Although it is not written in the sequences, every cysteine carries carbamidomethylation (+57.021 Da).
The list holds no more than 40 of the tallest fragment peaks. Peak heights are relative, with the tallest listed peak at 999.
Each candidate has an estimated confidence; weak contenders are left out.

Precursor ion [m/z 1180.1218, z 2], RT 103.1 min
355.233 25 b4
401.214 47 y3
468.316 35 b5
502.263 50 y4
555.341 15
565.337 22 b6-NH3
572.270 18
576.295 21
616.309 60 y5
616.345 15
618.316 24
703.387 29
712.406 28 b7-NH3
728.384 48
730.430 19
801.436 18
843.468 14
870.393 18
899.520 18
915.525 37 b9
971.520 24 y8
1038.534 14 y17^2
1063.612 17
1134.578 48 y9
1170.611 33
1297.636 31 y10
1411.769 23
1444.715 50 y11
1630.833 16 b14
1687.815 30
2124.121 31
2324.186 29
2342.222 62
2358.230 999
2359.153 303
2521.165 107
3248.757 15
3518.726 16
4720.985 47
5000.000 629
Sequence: LGLALNFSVFYYEILNTPER
Probability: 0.99
Competing matches: none found
Formula: C112H167N25O31
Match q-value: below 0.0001
Precursor neutral mass: 2358.229 Da

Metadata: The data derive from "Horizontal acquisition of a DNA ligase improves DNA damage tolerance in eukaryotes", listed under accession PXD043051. The sample material stems from Adineta vaga. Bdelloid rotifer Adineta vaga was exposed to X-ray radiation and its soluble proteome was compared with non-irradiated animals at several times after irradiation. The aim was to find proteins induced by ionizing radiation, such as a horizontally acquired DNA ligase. Experimental condition: material: whole animal soluble protein extract. Protein cleavage by trypsin. These spectra were measured on timsTOF Pro.